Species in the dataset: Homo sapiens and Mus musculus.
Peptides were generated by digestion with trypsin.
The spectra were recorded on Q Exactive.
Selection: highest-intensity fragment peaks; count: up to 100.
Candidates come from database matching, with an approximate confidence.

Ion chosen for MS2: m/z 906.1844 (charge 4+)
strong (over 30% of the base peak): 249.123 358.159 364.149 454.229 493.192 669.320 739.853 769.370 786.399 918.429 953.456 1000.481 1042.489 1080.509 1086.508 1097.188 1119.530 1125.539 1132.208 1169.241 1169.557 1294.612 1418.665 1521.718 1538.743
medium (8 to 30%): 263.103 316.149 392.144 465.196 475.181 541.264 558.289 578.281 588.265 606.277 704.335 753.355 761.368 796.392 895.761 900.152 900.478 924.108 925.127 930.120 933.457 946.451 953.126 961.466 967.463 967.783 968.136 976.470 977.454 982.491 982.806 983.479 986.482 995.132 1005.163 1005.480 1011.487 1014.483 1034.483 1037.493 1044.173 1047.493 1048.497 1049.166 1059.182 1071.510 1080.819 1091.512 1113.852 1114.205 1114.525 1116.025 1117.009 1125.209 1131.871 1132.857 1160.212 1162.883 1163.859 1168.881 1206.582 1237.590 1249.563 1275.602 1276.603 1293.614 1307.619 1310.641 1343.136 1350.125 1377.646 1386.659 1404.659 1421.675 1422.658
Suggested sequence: TFDEIASGFRQGGASQSDKTPEELFHPLGADSQV
Confidence in the match: strong
PTMs: none | Error: +1.8 ppm | Backbone bonds with an ion: 11 of 33 | Neutral mass: 3620.708 Da | Order not fixed by the main ion series: T1-F2, A6-S7, G8-T20, P21-L24, P27-D31, S32-Q33
Annotation: b(4) = 493.192, b(2) = 249.123, b(3) = 364.149, y(32)+++ isotope = 1125.539, y(27)+++ = 953.456, b(26)++ = 1418.665, b(31)+++ = 1097.188, y(21)-H2O++ = 1119.530, int. PLGAD = 454.229, b(20)++ = 1042.489, y(8) = 786.399, y(14)-NH3 = 1521.718, y(8)-NH3 = 769.370, int. DEI = 358.159, y(14) = 1538.743, y(18)-H2O++ = 976.470, int. PEELFH = 753.355, y(32)+++ = 1125.209, b(5) = 606.277, y(3)-NH3 = 316.149, b(4)-H2O = 475.181, a(5) = 578.281, b(33)+++ = 1168.881, a(4) = 465.196, b(5)-H2O = 588.265, int. FDE = 392.144, b(24)++ = 1276.603, b(25)++ = 1350.125, y(17)-NH3++ = 933.457, y(14)-NH3++ = 761.368, int. PLGADS = 541.264